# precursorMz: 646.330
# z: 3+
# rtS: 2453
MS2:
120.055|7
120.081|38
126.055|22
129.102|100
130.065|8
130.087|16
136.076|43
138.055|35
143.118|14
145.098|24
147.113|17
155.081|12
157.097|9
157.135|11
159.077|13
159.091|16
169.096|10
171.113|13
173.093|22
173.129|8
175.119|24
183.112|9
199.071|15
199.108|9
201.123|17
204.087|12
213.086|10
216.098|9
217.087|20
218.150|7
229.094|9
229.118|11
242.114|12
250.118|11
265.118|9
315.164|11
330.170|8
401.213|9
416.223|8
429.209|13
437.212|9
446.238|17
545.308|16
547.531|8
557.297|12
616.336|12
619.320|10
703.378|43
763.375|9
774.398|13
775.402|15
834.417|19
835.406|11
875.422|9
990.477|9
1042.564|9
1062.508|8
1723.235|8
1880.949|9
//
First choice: NYKGGVSGALDTASAVNNAK (0.99)
Molecular formula: C81H133N25O30
Monoisotopic mass: 1935.9650 Da
Explained intensity: 44%
Backbone bonds with an ion: 12 of 19
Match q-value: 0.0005
Observed mass: 1935.968 Da
Peptide ends: one end was not made by the enzyme
Matched peaks:
147.11,y1
218.15,y2
446.24,y4
545.31,y5
616.34,y6
703.38,y7
774.40,y8
990.48,y10
619.32,b6
763.38,b8
834.42,b9
1062.51,b11
129.10,y1-H2O
130.09,y1-NH3
201.12,y2-NH3
315.16,y3-NH3
429.21,y4-NH3
250.12,a2
216.10,internal-SGA
136.08,imm(Y)

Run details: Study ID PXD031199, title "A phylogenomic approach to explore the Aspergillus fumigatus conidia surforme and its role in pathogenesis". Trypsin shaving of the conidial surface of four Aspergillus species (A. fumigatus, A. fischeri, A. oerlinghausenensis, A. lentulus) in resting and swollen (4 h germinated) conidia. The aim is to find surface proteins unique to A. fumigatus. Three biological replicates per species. Conditions of this sample: material: conidial surface peptides (trypsin shaving); medium: potato dextrose agar. Digested with trypsin. Run on Q Exactive HF.